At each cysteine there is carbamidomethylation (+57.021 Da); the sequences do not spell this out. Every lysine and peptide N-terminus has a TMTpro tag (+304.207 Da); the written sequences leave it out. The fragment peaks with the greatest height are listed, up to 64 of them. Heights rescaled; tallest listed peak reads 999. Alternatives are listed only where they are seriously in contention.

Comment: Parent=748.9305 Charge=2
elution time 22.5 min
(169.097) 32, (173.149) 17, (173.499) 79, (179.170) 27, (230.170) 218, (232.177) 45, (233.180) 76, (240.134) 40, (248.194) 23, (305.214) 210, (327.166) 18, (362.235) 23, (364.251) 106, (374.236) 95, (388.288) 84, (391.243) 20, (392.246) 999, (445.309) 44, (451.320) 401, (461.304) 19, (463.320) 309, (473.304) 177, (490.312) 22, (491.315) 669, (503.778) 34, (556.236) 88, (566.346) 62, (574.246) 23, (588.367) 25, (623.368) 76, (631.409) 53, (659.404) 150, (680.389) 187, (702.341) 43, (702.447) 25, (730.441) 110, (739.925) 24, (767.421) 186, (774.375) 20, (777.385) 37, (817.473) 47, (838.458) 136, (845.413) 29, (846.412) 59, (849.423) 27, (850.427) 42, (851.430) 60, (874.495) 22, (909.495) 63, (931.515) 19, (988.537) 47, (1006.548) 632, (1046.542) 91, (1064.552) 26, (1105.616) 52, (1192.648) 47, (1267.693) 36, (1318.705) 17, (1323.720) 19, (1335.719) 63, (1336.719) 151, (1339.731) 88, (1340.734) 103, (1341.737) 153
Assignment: SVPAASGGDK (confidence 99%)
Mods: only the fixed ones
Chemical formula: C52[13C]14H111N13[15N]4O21
Theoretical neutral mass: 1495.8492 Da
Bonds covered: 9 of 9
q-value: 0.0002
Precursor neutral mass: 1495.846 Da
Order taken from the database: none
Ion assignments:
mz,ion
169.097,internal-PA
240.134,internal-PAA
305.214,intact tag
327.166,internal-PAAS
364.251,a1
392.246,b1
451.320,y1
463.320,a2
473.304,b2-H2O
491.315,b2
503.778,y8²⁺
566.346,y2
588.367,b3
623.368,y3
631.409,a4
659.404,b4
680.389,y4
702.447,a5
730.441,b5
739.925,precursor-H2O²⁺
767.421,y5
817.473,b6
838.458,y6
874.495,b7
909.495,y7
931.515,b8
988.537,y8-H2O
1006.548,y8
1046.542,b9
1105.616,y9

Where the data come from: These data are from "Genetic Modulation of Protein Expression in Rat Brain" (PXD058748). The sample material stems from Rattus norvegicus. Recorded for this sample: material: whole brain. Cleaved with trypsin. Acquisition details: instrument Orbitrap Fusion, fragmentation HCD.